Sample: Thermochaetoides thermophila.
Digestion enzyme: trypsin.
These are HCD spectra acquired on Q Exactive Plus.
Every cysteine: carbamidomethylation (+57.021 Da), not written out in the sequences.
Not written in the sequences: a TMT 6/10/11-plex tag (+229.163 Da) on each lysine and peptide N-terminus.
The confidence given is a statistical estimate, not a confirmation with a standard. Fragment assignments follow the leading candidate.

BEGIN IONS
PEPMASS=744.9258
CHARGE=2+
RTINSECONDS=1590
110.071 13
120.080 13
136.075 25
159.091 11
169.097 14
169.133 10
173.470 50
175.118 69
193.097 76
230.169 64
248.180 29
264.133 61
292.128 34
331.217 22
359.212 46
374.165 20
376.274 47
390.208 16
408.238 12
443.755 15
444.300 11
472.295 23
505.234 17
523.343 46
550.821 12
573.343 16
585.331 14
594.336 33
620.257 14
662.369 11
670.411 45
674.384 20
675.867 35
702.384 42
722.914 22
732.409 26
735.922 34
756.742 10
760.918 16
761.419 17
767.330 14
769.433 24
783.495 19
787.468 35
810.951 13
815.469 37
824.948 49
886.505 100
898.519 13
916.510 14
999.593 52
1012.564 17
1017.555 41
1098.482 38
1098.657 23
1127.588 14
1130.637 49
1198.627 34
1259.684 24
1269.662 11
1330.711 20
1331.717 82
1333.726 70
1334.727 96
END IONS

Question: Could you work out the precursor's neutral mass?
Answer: Mass (neutral) 1487.837 Da, computed as (m/z − 1.00728) × 2.

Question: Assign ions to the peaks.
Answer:
175.118,y1
230.169,tag ion
331.217,a1
359.212,b1
374.165,y3-NH3
444.300,a2
472.295,b2
573.343,b3
585.331,y5-H2O
674.384,y6
702.384,b4
735.922,p-H2O^2
787.468,y7
815.469,b5
886.505,b6
916.510,y8
999.593,b7
1017.555,y9
1098.657,b8
1130.637,y10

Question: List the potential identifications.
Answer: ELTELAIVSER 0.99

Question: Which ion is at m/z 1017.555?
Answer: m/z 1017.555, ion y9, the last 9 residues (TELAIVSER), charge 1+.

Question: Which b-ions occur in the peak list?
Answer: b1, b2, b3, b4, b5, b6, b7 and b8.

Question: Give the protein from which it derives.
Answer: Galactokinase (CTHT_0031320, G0S4K4, Chaetomium thermophilum), residues 193 to 203.